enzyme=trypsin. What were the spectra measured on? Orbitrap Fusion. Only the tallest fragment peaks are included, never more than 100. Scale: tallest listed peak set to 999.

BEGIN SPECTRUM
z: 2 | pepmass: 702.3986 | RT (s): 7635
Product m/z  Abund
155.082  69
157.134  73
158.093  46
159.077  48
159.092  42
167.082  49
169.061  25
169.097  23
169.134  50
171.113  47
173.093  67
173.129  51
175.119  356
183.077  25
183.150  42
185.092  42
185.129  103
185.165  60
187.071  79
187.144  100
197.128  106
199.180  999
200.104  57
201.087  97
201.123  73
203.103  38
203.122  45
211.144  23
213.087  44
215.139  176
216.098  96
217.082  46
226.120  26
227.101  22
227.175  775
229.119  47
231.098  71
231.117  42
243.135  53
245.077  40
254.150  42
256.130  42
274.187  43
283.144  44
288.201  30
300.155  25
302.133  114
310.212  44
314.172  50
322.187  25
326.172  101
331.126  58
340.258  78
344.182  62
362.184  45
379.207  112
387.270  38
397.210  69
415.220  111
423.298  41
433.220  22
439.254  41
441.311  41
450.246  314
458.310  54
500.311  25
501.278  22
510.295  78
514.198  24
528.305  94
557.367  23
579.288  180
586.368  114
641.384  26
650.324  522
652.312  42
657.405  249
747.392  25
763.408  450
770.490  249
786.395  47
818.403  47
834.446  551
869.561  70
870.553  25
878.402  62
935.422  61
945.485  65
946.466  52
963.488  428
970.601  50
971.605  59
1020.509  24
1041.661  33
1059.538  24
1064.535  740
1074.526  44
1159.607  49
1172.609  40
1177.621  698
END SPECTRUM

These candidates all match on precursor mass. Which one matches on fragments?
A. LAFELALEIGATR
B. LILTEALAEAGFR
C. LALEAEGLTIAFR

Candidate B. A count of matched b and y ions gives 2 for A, 15 for B and 3 for C.

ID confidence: almost certain, 99%
Assignments:
- 157.134: int. AL-CO
- 158.093: y1-NH3
- 173.093: int. EA-CO
- 175.119: y1
- 183.077: int. EA-H2O
- 185.129: int. AL
- 187.144: int. LT-CO
- 197.128: int. LT-H2O
- 199.180: a2
- 201.087: int. EA
- 203.103: int. TE-CO
- 213.087: int. TE-H2O
- 215.139: int. LT
- 227.175: b2
- 231.098: int. TE
- 302.133: int. TEA
- 314.172: int. EAL
- 322.187: y2
- 326.172: int. LTE-H2O
- 340.258: b3
- 344.182: int. LTE
- 362.184: y3-NH3
- 379.207: y3
- 415.220: int. LTEA
- 423.298: b4-H2O
- 433.220: y4-NH3
- 441.311: b4
- 450.246: y4
- 579.288: y5
- 641.384: b6
- 650.324: y6
- 763.408: y7
- 834.446: y8
- 945.485: y9-H2O
- 946.466: y9-NH3
- 963.488: y9
- 1064.535: y10
- 1159.607: y11-H2O
- 1177.621: y11
Probably mixed in: TNDEAGDGTTTATVLAQAIVR [z=3] - b2 216.098, y2 274.187, b3 331.126, y3 387.270, y4 458.310, y5 586.368, y6 657.405, y7 770.490, y8 869.561, y9 970.601